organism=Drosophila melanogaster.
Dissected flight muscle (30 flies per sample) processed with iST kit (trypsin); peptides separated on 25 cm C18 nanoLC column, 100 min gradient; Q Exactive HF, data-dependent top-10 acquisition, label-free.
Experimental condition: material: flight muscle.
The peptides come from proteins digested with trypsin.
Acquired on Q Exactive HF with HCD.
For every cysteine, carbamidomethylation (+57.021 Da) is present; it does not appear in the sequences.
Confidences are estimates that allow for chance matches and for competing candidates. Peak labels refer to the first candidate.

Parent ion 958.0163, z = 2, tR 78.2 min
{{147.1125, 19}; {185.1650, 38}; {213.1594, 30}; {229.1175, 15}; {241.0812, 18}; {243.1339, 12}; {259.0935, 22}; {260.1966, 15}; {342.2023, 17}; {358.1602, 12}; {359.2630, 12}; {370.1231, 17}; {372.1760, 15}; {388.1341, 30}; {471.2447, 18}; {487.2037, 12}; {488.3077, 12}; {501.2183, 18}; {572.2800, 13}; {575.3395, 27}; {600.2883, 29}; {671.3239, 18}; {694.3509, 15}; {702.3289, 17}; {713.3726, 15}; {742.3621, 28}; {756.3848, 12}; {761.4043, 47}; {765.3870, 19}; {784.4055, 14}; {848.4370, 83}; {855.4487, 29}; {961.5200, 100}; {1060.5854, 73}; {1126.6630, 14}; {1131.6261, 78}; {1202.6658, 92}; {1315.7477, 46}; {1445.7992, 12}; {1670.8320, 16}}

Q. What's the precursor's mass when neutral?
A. Neutral mass: 1914.018 Da; formula: (m/z − 1.00728) × 2.

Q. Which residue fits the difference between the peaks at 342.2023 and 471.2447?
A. A gap of 129.0424 fits glutamate (E), residue mass 129.0426.

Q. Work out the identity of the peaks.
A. 961.5200 = y(9), 1202.6658 = y(12), 848.4370 = y(8), 1131.6261 = y(11), 1060.5854 = y(10), 761.4043 = y(7), 1315.7477 = y(13), 185.1650 = a(2), 213.1594 = b(2), 388.1341 = EEE internal, 600.2883 = b(5), 855.4487 = b(8), 575.3395 = y(5), 259.0935 = EE internal, 147.1125 = y(1), 471.2447 = b(4), 501.2183 = EEEI internal, 241.0812 = EE-H2O internal, 342.2023 = b(3), 370.1231 = EEE-H2O internal, 260.1966 = y(2), 713.3726 = b(6), 229.1175 = VE internal, 372.1760 = EEI internal, 784.4055 = b(7), 487.2037 = VEEE internal, 358.1602 = VEE internal, 243.1339 = EI internal, 359.2630 = y(3), 488.3077 = y(4)

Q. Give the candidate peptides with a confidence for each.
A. LVEEEIAAVLSGESEVLK (almost certain)

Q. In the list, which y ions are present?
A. y1, y2, y3, y4, y5, y7, y8, y9, y10, y11, y12 and y13.

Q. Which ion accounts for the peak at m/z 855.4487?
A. m/z 855.4487 is labelled b(8), which refers to the first 8 residues (LVEEEIAA), charge 1+.

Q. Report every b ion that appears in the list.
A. b2, b3, b4, b5, b6, b7 and b8.

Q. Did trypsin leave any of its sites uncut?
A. No.